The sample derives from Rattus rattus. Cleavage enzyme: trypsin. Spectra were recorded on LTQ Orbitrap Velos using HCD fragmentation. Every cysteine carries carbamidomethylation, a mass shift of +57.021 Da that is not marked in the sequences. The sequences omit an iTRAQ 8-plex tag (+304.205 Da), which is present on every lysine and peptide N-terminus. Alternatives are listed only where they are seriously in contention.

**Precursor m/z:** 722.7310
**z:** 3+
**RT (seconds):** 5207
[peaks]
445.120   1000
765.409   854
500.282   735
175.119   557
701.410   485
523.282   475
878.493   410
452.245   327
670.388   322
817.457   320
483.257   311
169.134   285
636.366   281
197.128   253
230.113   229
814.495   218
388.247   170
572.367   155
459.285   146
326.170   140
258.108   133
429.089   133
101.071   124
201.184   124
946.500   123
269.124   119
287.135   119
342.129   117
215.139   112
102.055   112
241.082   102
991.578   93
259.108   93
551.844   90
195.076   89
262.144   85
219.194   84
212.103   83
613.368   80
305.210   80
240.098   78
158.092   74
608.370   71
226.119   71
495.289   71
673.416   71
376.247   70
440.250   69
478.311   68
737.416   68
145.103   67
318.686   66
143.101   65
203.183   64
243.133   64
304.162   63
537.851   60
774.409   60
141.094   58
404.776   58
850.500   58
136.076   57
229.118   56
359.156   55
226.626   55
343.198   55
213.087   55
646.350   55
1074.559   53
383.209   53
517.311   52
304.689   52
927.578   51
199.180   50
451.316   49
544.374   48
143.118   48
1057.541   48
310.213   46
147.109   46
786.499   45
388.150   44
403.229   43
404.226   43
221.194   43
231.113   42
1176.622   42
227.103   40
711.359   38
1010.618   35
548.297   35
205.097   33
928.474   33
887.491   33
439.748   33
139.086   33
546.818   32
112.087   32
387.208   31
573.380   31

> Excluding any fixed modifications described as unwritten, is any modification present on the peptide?
Yes, it is modified: oxidation on M1.

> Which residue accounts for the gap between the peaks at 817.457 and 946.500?
Gap of 129.043 observed, consistent with residue mass 129.043 for glutamate (E).

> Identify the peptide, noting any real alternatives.
M(ox)ALELLTQEFGIPVER, 0.99

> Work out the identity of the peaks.
101.071 [imm. Q]; 102.055 [imm. E]; 112.087 [imm. R-17]; 158.092 [y1-17]; 169.134 [internal PV-28]; 175.119 [y1]; 197.128 [internal PV]; 205.097 [internal FG]; 212.103 [internal TQ-18]; 215.139 [internal LT]; 229.118 [internal VE]; 230.113 [internal TQ]; 231.113 [internal TQ+i]; 240.098 [internal QE-18]; 243.133 [internal LE]; 258.108 [internal QE]; 287.135 [y2-17]; 304.162 [y2]; 305.210 [tag ion]; 310.213 [internal IPV]; 326.170 [internal PVE]; 343.198 [internal LTQ]; 359.156 [internal TQE]; 403.229 [y3]; 452.245 [b1]; 459.285 [b2-64]; 483.257 [y4-17]; 495.289 [a2]; 500.282 [y4]; 523.282 [b2]; 572.367 [b3-64]; 573.380 [b3-64+i]; 608.370 [a3]; 613.368 [y5]; 636.366 [b3]; 670.388 [y6]; 701.410 [b4-64]; 737.416 [a4]; 765.409 [b4]; 814.495 [b5-64]; 817.457 [y7]; 850.500 [a5]; 878.493 [b5]; 927.578 [b6-64]; 946.500 [y8]; 991.578 [b6]; 1057.541 [y9-17]; 1074.559 [y9]

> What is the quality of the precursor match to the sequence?
From the calculated m/z, 722.7309, an error of +0.1 ppm follows.

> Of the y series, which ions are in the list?
y1, y2, y3, y4, y5, y6, y7, y8 and y9.